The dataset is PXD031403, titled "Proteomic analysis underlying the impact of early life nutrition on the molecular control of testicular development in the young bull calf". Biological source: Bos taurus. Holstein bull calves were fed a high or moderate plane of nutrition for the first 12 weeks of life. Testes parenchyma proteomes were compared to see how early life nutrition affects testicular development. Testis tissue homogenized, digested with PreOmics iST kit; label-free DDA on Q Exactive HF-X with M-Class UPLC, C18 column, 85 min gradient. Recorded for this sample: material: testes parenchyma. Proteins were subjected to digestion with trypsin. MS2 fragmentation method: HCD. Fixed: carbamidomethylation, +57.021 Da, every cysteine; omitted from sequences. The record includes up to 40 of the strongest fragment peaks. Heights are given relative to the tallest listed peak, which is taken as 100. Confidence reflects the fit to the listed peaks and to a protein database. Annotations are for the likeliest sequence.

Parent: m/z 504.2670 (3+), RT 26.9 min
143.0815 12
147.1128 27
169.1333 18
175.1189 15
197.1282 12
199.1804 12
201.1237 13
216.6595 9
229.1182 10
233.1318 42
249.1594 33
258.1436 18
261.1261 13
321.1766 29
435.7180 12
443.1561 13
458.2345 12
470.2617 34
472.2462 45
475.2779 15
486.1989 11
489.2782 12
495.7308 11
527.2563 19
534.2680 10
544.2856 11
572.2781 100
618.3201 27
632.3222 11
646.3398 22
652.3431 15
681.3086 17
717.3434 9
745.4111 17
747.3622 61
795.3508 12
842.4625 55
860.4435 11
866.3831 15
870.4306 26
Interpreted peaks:
y1 +K 147.1128
y5 646.3398
y6 +V 745.4111
y7 +P 842.4625
y8++ +P 470.2617
b4 458.2345
b5 +N 572.2781
b11++ 618.3201
y2-H2O 258.1436
a5 544.2856
Match: REATNPPVIQEEK
Conf.: firm
Mods: none
Matched intensity: 37%
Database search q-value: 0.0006
Organism: Bos taurus
Observed mass: 1509.779 Da